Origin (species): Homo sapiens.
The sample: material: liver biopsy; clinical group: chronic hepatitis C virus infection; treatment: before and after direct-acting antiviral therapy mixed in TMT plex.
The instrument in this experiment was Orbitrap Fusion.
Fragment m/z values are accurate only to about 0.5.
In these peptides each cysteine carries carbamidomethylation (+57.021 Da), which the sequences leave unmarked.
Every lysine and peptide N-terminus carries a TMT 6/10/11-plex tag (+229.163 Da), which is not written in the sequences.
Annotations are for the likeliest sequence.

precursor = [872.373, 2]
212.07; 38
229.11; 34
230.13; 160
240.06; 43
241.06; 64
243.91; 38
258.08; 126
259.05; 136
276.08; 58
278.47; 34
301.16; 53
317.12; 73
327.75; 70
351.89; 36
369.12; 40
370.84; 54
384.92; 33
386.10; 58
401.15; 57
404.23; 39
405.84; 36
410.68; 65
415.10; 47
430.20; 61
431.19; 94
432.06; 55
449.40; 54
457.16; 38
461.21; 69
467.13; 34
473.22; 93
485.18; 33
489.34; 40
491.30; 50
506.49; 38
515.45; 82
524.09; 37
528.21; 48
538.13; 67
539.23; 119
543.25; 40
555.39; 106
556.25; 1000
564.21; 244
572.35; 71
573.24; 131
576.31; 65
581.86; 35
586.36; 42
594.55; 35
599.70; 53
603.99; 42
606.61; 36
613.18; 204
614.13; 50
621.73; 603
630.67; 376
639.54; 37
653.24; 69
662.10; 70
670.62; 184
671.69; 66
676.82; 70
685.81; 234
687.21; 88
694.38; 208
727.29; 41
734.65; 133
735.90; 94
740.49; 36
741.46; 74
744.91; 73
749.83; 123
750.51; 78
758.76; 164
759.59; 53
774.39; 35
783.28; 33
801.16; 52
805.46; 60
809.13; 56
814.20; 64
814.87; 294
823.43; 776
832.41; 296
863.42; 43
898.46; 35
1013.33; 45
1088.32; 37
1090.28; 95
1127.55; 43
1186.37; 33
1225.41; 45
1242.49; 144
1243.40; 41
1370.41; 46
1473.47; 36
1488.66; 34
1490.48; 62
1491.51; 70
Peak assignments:
276.08: y2
404.23: y3
1090.28: y10
317.12: b1
473.22: b2
1225.41: b9
613.18: b9++
258.08: y2-H2O
259.05: y2-NH3
386.10: y3-H2O
556.25: b3-H3PO4
653.24: b4-H3PO4
740.49: b5-H3PO4
898.46: b7-H3PO4
1127.55: b9-H3PO4
564.21: b9-H3PO4++
1242.49: b10-H3PO4
621.73: b10-H3PO4++
685.81: b11-H3PO4++
749.83: b12-H3PO4++
823.43: prec-H3PO4++
1243.40: b10-H3PO4 isotope
Sequence: SRT[Phospho]PSASNDDQQE
Est. probability: 0.70
Not ruled out: SRTPSAS[Phospho]NDDQQE [0.25]
Too few site-determining ions to place the modification firmly.
Organism: Homo sapiens
Measured neutral mass: 1742.731 Da